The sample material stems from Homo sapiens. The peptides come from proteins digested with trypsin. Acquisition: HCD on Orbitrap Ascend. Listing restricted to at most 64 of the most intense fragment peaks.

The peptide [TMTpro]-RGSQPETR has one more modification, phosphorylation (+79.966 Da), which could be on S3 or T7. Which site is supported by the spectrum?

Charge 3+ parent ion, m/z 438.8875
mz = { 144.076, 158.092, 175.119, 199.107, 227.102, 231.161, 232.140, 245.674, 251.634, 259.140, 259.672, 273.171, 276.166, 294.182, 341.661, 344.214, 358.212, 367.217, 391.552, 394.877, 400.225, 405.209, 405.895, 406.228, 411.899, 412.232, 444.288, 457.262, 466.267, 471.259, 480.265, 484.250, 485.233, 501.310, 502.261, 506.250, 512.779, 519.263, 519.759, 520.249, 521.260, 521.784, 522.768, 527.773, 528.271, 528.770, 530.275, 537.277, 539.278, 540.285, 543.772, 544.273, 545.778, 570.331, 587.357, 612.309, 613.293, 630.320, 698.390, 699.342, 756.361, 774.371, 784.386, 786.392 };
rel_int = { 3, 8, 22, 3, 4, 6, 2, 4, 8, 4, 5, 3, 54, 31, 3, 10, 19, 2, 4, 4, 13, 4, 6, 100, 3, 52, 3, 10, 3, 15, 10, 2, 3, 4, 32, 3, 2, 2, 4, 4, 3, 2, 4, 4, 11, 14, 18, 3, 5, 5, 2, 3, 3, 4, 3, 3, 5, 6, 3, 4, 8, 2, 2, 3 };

y4++ at 251.634, y2 at 276.166 and y4 at 502.261 can be matched with the modification on S3, but not with it on T7. The modification is assigned to S3: [TMTpro]-RGS[Phospho]QPETR.

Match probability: 99%
Peak annotations: precursor-H3PO4+++ at 406.228 | y2 at 276.166 | y4 at 502.261 | b3-H3PO4++ at 294.182 | y1 at 175.119 | b4-H3PO4++ at 358.212 | b6-H3PO4++ at 471.259 | y4++ at 251.634 | y1-NH3 at 158.092 | y7-H3PO4 at 756.361 | y5 at 630.320 | b1++ at 231.161 | b2++ at 259.672 | y5-NH3 at 613.293 | b2-NH3 at 501.310 | y2-NH3 at 259.140 | y6-H3PO4 at 699.342 | y3 at 405.209 | b6++ at 520.249 | internal PE at 227.102 | y5-H2O at 612.309 | b3-H3PO4 at 587.357 | internal PE-CO at 199.107 | y4-NH3 at 485.233 | b7-H3PO4++ at 521.784 | y4-H2O at 484.250